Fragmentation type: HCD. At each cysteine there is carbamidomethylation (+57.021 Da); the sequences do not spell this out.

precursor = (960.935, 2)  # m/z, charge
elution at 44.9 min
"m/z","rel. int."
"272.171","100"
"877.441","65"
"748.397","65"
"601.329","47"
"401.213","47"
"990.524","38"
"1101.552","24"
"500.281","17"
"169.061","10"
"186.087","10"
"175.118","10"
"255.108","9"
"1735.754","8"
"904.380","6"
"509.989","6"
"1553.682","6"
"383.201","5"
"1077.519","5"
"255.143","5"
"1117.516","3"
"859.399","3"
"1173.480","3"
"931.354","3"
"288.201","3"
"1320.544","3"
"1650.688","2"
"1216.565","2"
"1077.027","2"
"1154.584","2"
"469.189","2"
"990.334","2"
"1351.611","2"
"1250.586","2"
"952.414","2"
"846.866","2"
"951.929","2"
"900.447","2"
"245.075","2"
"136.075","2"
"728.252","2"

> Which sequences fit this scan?
1. (pyro)-QCLDSTDQLEFTVEPR	firm

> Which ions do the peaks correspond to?
272.17 y2+
877.44 y7+
748.40 y6+
601.33 y5+
401.21 y3+
990.52 y8+
1101.55 y9-NH3+
500.28 y4+
175.12 y1+
383.20 y3-H2O+
255.14 y2-NH3+
1173.48 b10+
1320.54 b11+
952.41 precursor-NH3++
951.93 precursor-H2O++

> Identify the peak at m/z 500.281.
m/z 500.281 is assigned as y4+, that is, the last 4 residues (VEPR), charge 1+.

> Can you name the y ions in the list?
y1, y2, y3, y4, y5, y6, y7 and y8.

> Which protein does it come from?
Reticulon-2 (RTN2, O75298), residues 254 to 269.